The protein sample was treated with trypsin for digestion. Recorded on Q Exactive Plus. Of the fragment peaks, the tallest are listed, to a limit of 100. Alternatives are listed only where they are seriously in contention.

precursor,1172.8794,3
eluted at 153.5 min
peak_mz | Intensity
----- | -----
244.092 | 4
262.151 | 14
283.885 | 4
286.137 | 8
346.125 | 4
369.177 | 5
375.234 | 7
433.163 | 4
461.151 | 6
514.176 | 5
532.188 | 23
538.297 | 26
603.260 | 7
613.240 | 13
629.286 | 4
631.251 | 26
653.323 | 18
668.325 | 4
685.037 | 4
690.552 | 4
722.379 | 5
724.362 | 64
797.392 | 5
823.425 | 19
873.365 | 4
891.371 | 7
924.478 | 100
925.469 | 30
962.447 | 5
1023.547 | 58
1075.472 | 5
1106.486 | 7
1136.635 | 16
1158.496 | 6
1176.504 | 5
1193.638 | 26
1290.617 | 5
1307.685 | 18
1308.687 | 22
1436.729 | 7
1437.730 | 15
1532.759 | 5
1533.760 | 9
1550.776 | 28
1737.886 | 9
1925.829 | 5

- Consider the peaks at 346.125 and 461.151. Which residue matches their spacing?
  Observed 115.026, residue mass 115.027, matched to aspartate (D).

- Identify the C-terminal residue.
  The residue is arginine (R).

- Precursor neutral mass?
  Subtract 1.00728 from the m/z and multiply the result by 3: 3515.616 Da.

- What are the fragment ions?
  NE internal at 244.092, y2 at 262.151, DAV internal at 286.137, b3 at 346.125, y3 at 375.234, b4 at 461.151, b5-H2O at 514.176, b5 at 532.188, y4 at 538.297, a6 at 603.260, b6-H2O at 613.240, b6 at 631.251, y5 at 653.323, y6 at 724.362, y7 at 823.425, b8-H2O at 873.365, b8 at 891.371, y8 at 924.478, y9 at 1023.547, y10 at 1136.635, b11-H2O at 1158.496, b11 at 1176.504, y11 at 1193.638, y12 at 1307.685, y12+i at 1308.687, y13 at 1436.729, y14-H2O at 1532.759, y14-NH3 at 1533.760, y14 at 1550.776

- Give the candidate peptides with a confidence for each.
  1) TDEDAVLM(ox)DGLTESDTASVNENGLVTVADYISR | very strong, 99%

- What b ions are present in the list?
  b3, b4, b5, b6, b8 and b11.

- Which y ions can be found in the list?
  y2, y3, y4, y5, y6, y7, y8, y9, y10, y11, y12, y13 and y14.

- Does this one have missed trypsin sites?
  No missed sites.